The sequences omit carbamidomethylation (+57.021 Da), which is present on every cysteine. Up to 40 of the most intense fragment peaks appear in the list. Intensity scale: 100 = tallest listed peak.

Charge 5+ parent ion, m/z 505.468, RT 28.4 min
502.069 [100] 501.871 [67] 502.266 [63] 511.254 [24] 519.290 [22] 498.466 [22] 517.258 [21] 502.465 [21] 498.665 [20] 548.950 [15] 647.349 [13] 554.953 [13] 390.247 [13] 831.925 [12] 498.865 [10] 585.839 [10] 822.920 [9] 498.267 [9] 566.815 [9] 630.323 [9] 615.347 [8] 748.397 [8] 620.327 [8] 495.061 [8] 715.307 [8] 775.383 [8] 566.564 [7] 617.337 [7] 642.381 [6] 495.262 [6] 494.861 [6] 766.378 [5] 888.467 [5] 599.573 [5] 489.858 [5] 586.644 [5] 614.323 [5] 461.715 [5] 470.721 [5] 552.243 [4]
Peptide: EMGRSIHEIPRQDILTQESRK
Confidence: strong
Close rivals: n/a
PTMs: none
Monoisotopic mass: 2522.3024 Da
Explained intensity: 63%
Backbone bonds with an ion: 8 of 20
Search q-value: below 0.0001
Stretches of unproven order: E1-I6, H7-E8, I9-D13, S19-K21
Peaks accounted for:
y3+ 390.247
y4+ 519.290
y5+ 647.349
y6+ 748.397
y15+++ 617.337
b8++ 470.721
b13++ 775.383
b13+++ 517.258
b14++ 831.925
b14+++ 554.953
b15++ 888.467
y4-NH3+ 502.266
y5-NH3+ 630.323
b8-H2O++ 461.715
b13-H2O++ 766.378
b14-H2O++ 822.920
p-H2O^5 501.871
p-NH3^5 502.069

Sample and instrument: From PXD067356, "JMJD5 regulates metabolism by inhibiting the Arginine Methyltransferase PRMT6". The study's record names Homo sapiens and Mus musculus. Conditions of this sample: genotype: JMJD5 wild type. Digested with trypsin. Acquisition: HCD on Orbitrap Fusion Lumos.